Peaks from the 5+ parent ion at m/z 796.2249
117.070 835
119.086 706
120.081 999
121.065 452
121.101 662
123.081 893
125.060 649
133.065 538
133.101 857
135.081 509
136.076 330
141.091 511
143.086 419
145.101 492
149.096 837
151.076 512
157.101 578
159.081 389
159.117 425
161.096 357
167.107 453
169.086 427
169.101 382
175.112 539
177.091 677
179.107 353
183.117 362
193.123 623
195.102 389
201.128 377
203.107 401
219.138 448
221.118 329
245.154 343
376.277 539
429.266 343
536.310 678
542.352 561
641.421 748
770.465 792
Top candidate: [TMT6plex]-QALVEFDTAIQEILVTHWHSDHSGGIVDIC[Carbamidomethyl]K[TMT6plex]
How sure: 60%
Measured neutral mass: 3976.088 Da
Ions assigned: 120.081 = imm. F, 376.277 = y1+, 429.266 = b2+, 536.310 = y2+, 542.352 = b3+, 641.421 = b4+, 770.465 = b5+

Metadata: organism=Mus musculus. This study builds a tissue-resolved N-glycoproteome and proteome atlas of adult male and female C57BL/6N mice across 19 tissues to find sex-linked glycosylation differences. For each tissue, digests from five male and five female mice plus a pooled reference were TMT11plex-labelled, then analysed as HILIC-enriched glycopeptide and unenriched peptide fractions. Sample conditions: strain: C57BL/6N; material: small intestine; extract: glycopeptide enriched (ZIC-HILIC); sex: 5 male and 5 female mice plus pooled reference in one TMT set. The peptides result from digestion with trypsin. Measured on Orbitrap Exploris 240 (HCD).